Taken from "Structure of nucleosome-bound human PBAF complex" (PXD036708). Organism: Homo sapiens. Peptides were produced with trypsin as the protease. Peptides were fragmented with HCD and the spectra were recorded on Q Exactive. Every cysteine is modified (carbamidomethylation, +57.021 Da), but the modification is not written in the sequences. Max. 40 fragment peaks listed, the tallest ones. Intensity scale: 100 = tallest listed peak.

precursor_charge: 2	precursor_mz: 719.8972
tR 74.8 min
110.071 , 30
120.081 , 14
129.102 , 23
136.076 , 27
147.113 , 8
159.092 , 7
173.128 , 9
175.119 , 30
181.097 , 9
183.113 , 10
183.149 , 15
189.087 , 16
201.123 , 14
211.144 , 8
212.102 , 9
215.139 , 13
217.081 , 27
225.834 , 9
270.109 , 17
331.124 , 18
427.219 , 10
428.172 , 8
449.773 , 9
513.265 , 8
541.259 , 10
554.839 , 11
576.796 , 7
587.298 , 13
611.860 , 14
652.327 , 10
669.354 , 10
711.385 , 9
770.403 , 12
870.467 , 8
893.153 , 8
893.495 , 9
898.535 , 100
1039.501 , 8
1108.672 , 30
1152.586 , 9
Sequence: SENPLPTVEIAIR - strong, 85%
Elemental formula: C63H107N17O21 | Calculated monoisotopic mass: 1437.7827 Da | Error: -2.0 ppm | Bond coverage: 4 of 12 | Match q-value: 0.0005 | Protein: SWI/SNF-related matrix-associated actin-dependent regulator of chromatin subfamily B member 1 (SMARCB1, Q12824) | Protein positions: 329-341 | Protein's organism: Homo sapiens | Precursor neutral mass: 1437.780 Da | Residues whose order the peaks leave open: S1-E2, P4-L5, P6-I12
Ion assignments:
110.071 , 30 (?)
120.081 , 14 (?)
129.102 , 23 (?)
136.076 , 27 (?)
147.113 , 8 (?)
159.092 , 7 (?)
173.128 , 9 (int TV-CO)
175.119 , 30 (y_1)
181.097 , 9 (?)
183.113 , 10 (int TV-H2O)
183.149 , 15 (int PL-CO)
189.087 , 16 (a_2)
201.123 , 14 (int TV)
211.144 , 8 (int PL)
212.102 , 9 (int NP)
215.139 , 13 (?)
217.081 , 27 (b_2)
225.834 , 9 (?)
270.109 , 17 (?)
331.124 , 18 (b_3)
427.219 , 10 (int PTVE)
428.172 , 8 (?)
449.773 , 9 (y_8 2+)
513.265 , 8 (a_5)
541.259 , 10 (b_5)
554.839 , 11 (y_10 2+)
576.796 , 7 (?)
587.298 , 13 (?)
611.860 , 14 (y_11 2+)
652.327 , 10 (?)
669.354 , 10 (?)
711.385 , 9 (prec-NH3 2+)
770.403 , 12 (?)
870.467 , 8 (?)
893.153 , 8 (?)
893.495 , 9 (?)
898.535 , 100 (y_8)
1039.501 , 8 (?)
1108.672 , 30 (y_10)
1152.586 , 9 (?)